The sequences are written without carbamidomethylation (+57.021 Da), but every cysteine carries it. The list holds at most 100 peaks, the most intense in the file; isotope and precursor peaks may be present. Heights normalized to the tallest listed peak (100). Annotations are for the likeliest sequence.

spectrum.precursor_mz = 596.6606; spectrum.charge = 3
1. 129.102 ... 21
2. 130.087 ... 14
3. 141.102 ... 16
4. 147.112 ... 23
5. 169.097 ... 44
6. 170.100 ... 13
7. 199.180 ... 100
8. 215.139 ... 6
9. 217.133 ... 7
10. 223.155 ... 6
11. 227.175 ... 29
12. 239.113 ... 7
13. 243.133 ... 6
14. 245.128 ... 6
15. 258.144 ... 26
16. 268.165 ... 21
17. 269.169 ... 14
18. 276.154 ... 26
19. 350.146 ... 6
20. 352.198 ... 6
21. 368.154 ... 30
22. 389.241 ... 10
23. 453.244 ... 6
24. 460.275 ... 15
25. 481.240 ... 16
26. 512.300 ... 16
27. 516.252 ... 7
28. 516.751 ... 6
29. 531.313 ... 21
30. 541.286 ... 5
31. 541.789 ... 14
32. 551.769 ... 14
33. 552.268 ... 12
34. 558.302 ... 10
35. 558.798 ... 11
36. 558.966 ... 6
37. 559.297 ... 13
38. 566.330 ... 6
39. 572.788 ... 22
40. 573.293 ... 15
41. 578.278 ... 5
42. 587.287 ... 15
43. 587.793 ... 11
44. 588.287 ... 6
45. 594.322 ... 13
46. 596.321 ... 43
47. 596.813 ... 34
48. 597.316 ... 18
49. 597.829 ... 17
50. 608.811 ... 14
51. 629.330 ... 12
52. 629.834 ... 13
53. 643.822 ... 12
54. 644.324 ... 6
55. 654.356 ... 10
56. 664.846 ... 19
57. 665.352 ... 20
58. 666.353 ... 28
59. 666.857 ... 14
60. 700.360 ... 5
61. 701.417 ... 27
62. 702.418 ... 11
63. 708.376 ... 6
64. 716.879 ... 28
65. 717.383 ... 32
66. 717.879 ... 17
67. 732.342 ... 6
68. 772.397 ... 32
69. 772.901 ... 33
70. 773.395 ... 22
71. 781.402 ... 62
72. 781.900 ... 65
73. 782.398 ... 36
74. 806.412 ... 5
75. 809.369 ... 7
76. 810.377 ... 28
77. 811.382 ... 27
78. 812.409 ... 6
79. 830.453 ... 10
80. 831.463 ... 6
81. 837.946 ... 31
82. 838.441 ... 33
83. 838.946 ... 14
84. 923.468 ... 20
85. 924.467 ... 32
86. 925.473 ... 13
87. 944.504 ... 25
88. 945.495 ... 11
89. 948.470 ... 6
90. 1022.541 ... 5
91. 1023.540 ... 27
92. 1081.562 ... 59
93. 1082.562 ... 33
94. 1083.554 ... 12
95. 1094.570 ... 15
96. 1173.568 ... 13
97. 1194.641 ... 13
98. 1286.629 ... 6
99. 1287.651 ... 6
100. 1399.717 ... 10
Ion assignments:
ion	m/z
y1 +K	147.112
y2 +E	276.154
y3 +I	389.241
y4 +A	460.275
y5 +A	531.313
y7 +GL	701.417
y8 +Q(+0.98)	830.453
y9 +N	944.504
y10 +H	1081.562
y10^2	541.286
y11 +I	1194.641
y12^2 +H	666.353
y13^2 +T	716.879
y14^2 +E	781.402
y15^2 +L	837.946
y15^3	558.966
b2 +LL	227.175
b5 +ETH	594.322
b10^2	572.788
b11^2 +L	629.330
b12^2 +A	664.846
b13 +A	1399.717
b13^2	700.360
y1-H2O	129.102
y1-NH3	130.087
y2-H2O	258.144
y14-H2O^2	772.397
a2	199.180
a5	566.330
internal-LE-CO	215.139
internal-TH	239.113
internal-LE	243.133
internal-ETH-H2O	350.146
internal-THI	352.198
internal-ETH	368.154
internal-LETH	481.240
b10^2 M+1	573.293
b11^2 M+1	629.834
b12^2 M+1	665.352
y12^2 M+1	666.857
y7 M+1	702.418
y13^2 M+1	717.383
y13^2 M+2	717.879
y14-H2O^2 M+1	772.901
y14^2 M+1	781.900
y14^2 M+2	782.398
y8 M+1	831.463
y15^2 M+1	838.441
y15^2 M+2	838.946
y10 M+1	1082.562
Call: LLETHIHNQ(+0.98)GLAAIEK, medium, 65%; alternatively LLETHIHN(+0.98)QGLAAIEK, very low, 35%
The fragments leave the site open.
Protein match: Cullin-1 (CUL1, Q13616)
Protein's organism: Homo sapiens
Precursor neutral mass: 1786.960 Da

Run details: The biological material was derived from Homo sapiens. Protease: trypsin. Fragmentation type: HCD.